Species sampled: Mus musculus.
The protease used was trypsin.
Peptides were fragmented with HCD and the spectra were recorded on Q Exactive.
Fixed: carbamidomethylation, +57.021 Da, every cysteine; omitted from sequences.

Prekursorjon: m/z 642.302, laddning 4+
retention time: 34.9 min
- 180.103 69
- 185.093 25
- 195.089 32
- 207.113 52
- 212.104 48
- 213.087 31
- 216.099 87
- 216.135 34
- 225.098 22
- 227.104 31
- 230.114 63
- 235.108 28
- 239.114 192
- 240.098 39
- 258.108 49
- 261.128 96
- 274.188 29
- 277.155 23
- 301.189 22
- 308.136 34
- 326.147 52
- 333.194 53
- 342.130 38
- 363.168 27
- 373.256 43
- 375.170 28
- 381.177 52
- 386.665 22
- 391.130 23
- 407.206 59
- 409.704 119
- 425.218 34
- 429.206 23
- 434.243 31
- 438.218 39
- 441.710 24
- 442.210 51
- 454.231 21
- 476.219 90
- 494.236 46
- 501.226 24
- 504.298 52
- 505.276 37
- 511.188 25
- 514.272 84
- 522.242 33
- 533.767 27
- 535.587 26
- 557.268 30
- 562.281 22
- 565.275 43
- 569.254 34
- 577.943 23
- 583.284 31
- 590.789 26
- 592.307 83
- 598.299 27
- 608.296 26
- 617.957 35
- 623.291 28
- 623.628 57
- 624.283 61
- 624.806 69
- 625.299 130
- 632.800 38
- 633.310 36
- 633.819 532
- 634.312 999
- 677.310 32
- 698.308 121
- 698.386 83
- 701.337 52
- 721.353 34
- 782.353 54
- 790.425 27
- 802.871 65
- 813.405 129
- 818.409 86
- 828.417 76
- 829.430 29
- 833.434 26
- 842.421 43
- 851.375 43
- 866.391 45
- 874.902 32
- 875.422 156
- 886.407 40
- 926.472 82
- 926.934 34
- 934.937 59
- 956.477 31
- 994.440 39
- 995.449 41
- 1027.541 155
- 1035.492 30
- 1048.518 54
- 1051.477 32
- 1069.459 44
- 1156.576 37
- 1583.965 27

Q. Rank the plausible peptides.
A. THSVSADPSCRPGPGGQGPESATWK
Probability correct: 0.99
Also possible: none in contention

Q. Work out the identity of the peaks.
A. 333.19 = y2; 434.24 = y3; 505.28 = y4; 592.31 = y5; 721.35 = y6; 818.41 = y7; 409.70 = y7 2+; 875.42 = y8; 438.22 = y8 2+; 886.41 = y17 2+; 934.94 = y18 2+; 623.63 = y18 3+; 239.11 = b2; 326.15 = b3; 425.22 = b4; 583.28 = b6; 698.31 = b7; 441.71 = b9 2+; 782.35 = b16 2+; 874.90 = b18 2+; 429.21 = y8-H2O 2+; 522.24 = y10-NH3 2+; 308.14 = b3-H2O; 407.21 = b4-H2O; 494.24 = b5-H2O; 565.28 = b6-H2O; 866.39 = b18-NH3 2+; 212.10 = internal GPG; 501.23 = internal PSCR

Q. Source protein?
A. Capping protein, Arp2/3 and myosin-I linker protein 2 (Carmil2, Q3V3V9), residues 1154 to 1178.

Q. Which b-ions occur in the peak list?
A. b2, b3, b4, b6, b7, b9, b16 and b18.